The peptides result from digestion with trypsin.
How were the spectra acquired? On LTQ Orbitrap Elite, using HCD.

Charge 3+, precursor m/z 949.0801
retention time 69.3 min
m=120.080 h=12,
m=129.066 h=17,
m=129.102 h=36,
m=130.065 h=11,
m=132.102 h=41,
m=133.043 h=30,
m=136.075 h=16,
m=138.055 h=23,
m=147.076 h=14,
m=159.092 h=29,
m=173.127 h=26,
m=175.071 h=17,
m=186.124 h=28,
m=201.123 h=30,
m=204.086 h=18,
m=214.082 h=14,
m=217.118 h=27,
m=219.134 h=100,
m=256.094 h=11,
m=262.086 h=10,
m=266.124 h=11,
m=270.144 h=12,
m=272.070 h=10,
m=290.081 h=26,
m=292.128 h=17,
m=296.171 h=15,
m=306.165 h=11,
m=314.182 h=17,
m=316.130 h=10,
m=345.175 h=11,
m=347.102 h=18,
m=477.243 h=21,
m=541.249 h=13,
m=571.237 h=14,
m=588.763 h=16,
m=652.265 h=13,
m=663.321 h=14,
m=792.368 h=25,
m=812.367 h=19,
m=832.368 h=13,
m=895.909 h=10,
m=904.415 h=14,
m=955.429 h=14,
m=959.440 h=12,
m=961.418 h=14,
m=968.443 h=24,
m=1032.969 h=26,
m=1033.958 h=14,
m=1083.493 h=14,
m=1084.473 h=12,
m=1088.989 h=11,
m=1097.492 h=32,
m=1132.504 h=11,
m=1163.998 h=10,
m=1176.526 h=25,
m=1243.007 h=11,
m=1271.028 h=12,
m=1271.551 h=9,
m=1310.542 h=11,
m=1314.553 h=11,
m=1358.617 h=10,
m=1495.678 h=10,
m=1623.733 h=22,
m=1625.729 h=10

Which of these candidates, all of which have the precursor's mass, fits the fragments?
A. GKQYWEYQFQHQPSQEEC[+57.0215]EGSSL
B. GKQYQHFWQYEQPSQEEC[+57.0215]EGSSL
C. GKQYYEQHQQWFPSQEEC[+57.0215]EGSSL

A, i.e. GKQYWEYQFQHQPSQEEC[+57.0215]EGSSL. Tally of matched b and y ions: 19 for A, 14 for B and 13 for C.

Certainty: 99%
Fragment annotation: {"y1": 132.102, "y2": 219.134, "y3": 306.165, "y6": 652.265, "b2": 186.124, "b3": 314.182, "b4": 477.243, "b5": 663.321, "b6": 792.368, "b7": 955.429, "b8": 1083.493, "b10": 1358.617, "b11": 1495.678, "b12": 1623.733, "b12^2+": 812.367, "b14^2+": 904.415, "b15^2+": 968.443, "b16^2+": 1032.969, "b17^2+": 1097.492, "y2-H2O": 201.123, "y4-H2O": 345.175, "b3-H2O": 296.171, "b14-NH3^2+": 895.909, "b15-H2O^2+": 959.440, "int. SS-CO": 147.076, "int. SS": 175.071, "int. EC[+57.0215]-CO": 262.086, "int. QH": 266.124, "int. EC[+57.0215]-H2O": 272.070, "int. EC[+57.0215]": 290.081, "int. QY": 292.128, "int. WE": 316.130, "int. C[+57.0215]EG": 347.102, "int. QFQH": 541.249, "int. PSQEE": 571.237, "imm. F": 120.080, "imm. C(cam)": 133.043, "imm. Y": 136.075, "imm. W": 159.092}